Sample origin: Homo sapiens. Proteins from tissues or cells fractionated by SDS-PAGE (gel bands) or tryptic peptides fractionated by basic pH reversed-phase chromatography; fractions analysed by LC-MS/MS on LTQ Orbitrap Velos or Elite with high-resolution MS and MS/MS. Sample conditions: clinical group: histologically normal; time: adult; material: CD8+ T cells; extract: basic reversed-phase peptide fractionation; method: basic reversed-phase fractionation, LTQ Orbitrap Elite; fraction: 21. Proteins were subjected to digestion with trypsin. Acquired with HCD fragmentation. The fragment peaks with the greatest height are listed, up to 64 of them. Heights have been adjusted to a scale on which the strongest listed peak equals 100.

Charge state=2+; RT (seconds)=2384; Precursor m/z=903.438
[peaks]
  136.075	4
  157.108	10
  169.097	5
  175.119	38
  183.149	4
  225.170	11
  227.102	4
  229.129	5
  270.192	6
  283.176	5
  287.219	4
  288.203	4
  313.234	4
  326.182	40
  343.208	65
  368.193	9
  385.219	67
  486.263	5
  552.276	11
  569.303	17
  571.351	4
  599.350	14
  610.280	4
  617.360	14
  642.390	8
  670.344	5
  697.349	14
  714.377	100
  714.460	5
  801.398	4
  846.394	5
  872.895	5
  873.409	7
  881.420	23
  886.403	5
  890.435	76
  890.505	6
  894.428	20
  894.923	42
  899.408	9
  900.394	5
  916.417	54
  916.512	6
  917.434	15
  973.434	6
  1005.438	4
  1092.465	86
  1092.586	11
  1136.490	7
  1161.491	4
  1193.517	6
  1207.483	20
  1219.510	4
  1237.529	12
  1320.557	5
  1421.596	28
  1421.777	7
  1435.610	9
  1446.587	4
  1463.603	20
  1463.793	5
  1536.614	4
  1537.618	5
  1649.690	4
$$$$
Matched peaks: 175.119 y1, 343.208 y3, 569.303 y5, 670.344 y6, 890.435 y8, 270.192 b2, 385.219 b3, 486.263 b4, 599.350 b5, 714.377 b6, 157.108 y1-H2O, 229.129 y2-NH3, 326.182 y3-NH3, 552.276 y5-NH3, 873.409 y8-NH3, 368.193 b3-NH3, 697.349 b6-NH3, 899.408 b8-NH3, 610.280 b11-H2O^2, 571.351 a5, 894.428 parent-H2O^2, 894.923 parent-NH3^2, 169.097 int PA, 227.102 int PE, 136.075 Y immonium
Candidate: RIDTLN[Deamidated]SDGYTPEPAR (near certain, 99%)
Modified residues: deamidation on N6
Elemental formula: C76H120N22O29
Calculated mass: 1804.8592 Da
Intensity explained: 57%
Bond coverage: 10 of 15
Protein: Tyrosine-protein kinase ZAP-70 (ZAP70, P43403)
Organism: Homo sapiens
Neutral mass: 1804.861 Da